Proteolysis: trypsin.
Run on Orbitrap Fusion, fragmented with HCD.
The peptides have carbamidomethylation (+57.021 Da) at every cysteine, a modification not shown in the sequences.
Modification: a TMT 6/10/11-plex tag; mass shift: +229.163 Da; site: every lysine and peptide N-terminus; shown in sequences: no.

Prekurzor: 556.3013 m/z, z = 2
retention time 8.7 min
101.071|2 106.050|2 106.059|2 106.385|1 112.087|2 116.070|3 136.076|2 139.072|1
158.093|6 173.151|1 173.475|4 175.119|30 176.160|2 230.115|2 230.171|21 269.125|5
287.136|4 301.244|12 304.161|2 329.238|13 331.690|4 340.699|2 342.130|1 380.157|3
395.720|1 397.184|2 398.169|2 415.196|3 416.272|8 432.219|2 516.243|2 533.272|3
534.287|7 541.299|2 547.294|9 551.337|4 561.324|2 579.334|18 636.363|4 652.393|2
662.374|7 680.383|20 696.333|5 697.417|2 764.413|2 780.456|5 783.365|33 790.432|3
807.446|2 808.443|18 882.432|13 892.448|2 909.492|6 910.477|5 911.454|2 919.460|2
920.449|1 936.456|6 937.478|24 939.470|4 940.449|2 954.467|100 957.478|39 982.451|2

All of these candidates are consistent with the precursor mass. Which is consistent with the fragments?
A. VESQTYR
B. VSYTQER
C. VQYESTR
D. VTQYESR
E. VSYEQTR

Best fit: B

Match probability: 99%
Fragment assignments:
101.071 → immonium Q
112.087 → immonium R-NH3
136.076 → immonium Y
158.093 → y_1-NH3
175.119 → y_1
230.115 → internal TQ
230.171 → intact tag
287.136 → y_2-NH3
301.244 → a_1
304.161 → y_2
329.238 → b_1
415.196 → y_3-NH3
416.272 → b_2
432.219 → y_3
516.243 → y_4-NH3
533.272 → y_4
547.294 → p-H2O++
551.337 → a_3
561.324 → b_3-H2O
579.334 → b_3
662.374 → b_4-H2O
680.383 → b_4
696.333 → y_5
783.365 → y_6
790.432 → b_5-H2O
808.443 → b_5
909.492 → a_6
920.449 → b_6-NH3
937.478 → b_6